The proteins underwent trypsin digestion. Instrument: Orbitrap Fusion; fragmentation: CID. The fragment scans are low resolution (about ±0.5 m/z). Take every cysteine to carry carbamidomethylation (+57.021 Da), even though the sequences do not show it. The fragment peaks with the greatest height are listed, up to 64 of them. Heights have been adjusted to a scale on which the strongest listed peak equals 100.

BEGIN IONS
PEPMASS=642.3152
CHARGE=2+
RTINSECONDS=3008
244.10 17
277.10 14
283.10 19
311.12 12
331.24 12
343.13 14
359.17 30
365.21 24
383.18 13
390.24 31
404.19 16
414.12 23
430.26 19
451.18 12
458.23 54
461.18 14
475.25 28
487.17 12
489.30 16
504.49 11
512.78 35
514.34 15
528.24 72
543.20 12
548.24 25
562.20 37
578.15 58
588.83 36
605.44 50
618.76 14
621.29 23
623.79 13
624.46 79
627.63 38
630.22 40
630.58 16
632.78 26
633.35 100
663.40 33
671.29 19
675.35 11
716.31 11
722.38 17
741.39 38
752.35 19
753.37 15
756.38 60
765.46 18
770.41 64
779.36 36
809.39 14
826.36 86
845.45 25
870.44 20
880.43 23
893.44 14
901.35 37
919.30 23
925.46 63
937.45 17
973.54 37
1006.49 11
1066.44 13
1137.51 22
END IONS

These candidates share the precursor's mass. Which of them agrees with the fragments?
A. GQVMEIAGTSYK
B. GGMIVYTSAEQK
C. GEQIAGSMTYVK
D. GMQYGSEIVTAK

Candidate B: GGMIVYTSAEQK.

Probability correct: 99%
Identified fragments:
a4 331.24
b4 359.17
y3 404.19
a5 430.26
b5 458.23
y4 475.25
y5 562.20
b6 621.29
precursor-H2O 2+ 633.35
y6 663.40
b7 722.38
b8 809.39
y7 826.36
b9 880.43
y8 925.46
b11 1137.51